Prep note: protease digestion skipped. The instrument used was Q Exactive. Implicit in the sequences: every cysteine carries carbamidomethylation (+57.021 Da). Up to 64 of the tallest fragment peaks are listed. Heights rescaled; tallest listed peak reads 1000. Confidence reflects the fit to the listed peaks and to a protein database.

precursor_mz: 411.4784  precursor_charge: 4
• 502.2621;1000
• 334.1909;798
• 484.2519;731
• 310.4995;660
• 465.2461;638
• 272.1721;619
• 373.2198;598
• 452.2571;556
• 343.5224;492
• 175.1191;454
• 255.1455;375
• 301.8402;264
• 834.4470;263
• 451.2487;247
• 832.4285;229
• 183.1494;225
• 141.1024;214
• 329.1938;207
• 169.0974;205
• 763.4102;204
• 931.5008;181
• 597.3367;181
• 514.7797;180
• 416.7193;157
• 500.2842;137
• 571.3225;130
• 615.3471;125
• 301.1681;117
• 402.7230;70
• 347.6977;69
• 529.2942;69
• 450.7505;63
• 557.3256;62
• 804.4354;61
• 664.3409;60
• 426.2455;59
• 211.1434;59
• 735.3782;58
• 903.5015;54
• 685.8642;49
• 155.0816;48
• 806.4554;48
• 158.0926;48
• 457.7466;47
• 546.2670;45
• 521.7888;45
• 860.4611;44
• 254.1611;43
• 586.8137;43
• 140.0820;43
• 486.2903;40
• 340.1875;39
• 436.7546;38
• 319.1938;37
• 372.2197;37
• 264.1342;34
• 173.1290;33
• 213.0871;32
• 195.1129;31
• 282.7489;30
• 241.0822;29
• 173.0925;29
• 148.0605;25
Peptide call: PASKRYEVPLETPR - 0.99
Modifications: none; Mass error: +0.4 ppm; Backbone bonds with an ion: 8 of 13; Protein match: Lysosomal alpha-glucosidase (Gaa, P70699); Residues: 186-199; Protein's organism: Mus musculus; Measured neutral mass: 1641.884 Da; Residues the ladder does not order: P1-A2, S3-E7
Assigned peaks:
141.1024	a2
158.0926	y1-NH3
169.0974	b2
175.1191	y1
183.1494	int(PL-CO)
211.1434	int(PL)
254.1611	y2-H2O
255.1455	y2-NH3
272.1721	y2
340.1875	int(PLE)
343.5224	b9^3+
347.6977	y6-H2O^2+
373.2198	y3
416.7193	b7^2+
484.2519	y4-H2O
502.2621	y4
514.7797	b9^2+
571.3225	b10^2+
597.3367	y5-H2O
615.3471	y5
804.4354	a7
832.4285	b7
903.5015	a8
931.5008	b8